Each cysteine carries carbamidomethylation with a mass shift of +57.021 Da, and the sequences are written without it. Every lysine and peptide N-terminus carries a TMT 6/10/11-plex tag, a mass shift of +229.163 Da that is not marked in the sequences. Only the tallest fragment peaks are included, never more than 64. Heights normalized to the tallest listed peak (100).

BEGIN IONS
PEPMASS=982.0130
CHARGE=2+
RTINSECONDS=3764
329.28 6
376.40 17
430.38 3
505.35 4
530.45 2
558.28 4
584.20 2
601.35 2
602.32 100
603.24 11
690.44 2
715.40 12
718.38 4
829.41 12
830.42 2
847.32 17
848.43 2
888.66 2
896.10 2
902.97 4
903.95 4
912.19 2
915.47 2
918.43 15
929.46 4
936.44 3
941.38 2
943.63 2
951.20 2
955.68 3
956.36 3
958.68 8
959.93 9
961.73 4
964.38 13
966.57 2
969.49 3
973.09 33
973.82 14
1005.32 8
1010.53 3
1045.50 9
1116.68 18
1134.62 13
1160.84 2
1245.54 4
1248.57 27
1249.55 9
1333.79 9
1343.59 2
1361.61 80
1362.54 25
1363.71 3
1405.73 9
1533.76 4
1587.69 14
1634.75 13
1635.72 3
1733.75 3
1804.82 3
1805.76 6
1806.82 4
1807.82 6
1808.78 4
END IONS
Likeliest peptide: VTQCEASENIPEK
Confidence in the match: near certain
Modified residues: only the fixed ones | Theoretical neutral mass: 1962.0134 Da | Mass error: -1.0 ppm | Explained intensity: 82% | Cleavages seen: 12 of 12 | Protein: GRIP and coiled-coil domain-containing protein 2 (Gcc2, Q8CHG3) | Residues: 277-289 | Protein's organism: Mus musculus | Neutral mass: 1962.011 Da | Order taken from the database: none
Annotated peaks: 376.40 = y1, 505.35 = y2, 602.32 = y3, 715.40 = y4, 958.68 = y6, 1045.50 = y7, 1116.68 = y8, 1245.54 = y9, 1405.73 = y10, 1533.76 = y11, 1634.75 = y12, 329.28 = b1, 430.38 = b2, 558.28 = b3, 718.38 = b4, 847.32 = b5, 918.43 = b6, 1005.32 = b7, 1134.62 = b8, 1248.57 = b9, 1361.61 = b10, 1587.69 = b12, 584.20 = y3-H2O, 941.38 = y6-NH3, 1343.59 = b10-H2O, 530.45 = a3, 690.44 = a4, 829.41 = y5 or b5-H2O, 973.09 = p-H2O++, 973.82 = p-NH3++, 603.24 = y3 iso1, 848.43 = b5 iso1, 1249.55 = b9 iso1, 1362.54 = b10 iso1, 1635.72 = y12 iso1

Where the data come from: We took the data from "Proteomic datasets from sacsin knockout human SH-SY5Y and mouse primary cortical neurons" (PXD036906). The sample material stems from Mus musculus. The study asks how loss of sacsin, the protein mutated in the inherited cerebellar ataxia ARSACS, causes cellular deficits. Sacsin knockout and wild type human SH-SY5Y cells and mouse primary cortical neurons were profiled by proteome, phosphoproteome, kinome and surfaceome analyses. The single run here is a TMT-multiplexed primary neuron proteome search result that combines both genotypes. Protease: trypsin. Spectra were acquired by CID fragmentation. Fragments were measured at unit resolution, so match them within 0.5 m/z.